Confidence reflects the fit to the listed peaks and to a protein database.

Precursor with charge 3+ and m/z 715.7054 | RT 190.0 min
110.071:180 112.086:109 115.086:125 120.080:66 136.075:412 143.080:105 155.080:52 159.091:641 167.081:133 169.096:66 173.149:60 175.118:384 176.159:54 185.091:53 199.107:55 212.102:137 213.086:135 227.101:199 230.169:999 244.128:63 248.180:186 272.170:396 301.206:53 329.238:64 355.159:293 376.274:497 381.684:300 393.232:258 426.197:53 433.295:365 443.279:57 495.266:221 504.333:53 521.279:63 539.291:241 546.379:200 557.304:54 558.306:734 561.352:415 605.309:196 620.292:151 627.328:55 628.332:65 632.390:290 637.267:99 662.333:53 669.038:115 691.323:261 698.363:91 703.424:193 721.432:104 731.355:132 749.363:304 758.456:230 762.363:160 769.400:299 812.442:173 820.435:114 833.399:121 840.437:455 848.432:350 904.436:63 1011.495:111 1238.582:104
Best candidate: (+229.16)-YPDGSVYTGSWAAGQK(+229.16) (99%)
Chemical formula: C92[13C]8H147N21[15N]2O29
Theoretical neutral mass: 2144.0944 Da
Cleavages seen: 11 of 15
Source protein: Flagellar radial spoke protein 1 (RSP1, Q27YU0)
Location: 640-655
Organism: Chlamydomonas reinhardtii
Neutral mass: 2144.094 Da
Order not shown by the fragments: P2-D3, T8-W11
Peak identities: 376.274 = y1+, 504.333 = y2+, 561.352 = y3+, 632.390 = y4+, 703.424 = y5+, 393.232 = b1+, 605.309 = b3+, 662.333 = b4+, 749.363 = b5+, 848.432 = b6+, 1011.495 = b7+, 731.355 = b5-H2O+, 1238.582 = b10-H2O+, 820.435 = a6+, 244.128 = internal GSV, 136.075 = imm(Y), 159.091 = imm(W), 230.169 = cleaved tag

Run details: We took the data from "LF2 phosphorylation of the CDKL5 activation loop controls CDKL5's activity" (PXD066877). The sample originates from Chlamydomonas reinhardtii. Sample conditions: method: TMT 6-plex, Q Exactive Plus. Proteins were digested with trypsin. Acquired with HCD fragmentation.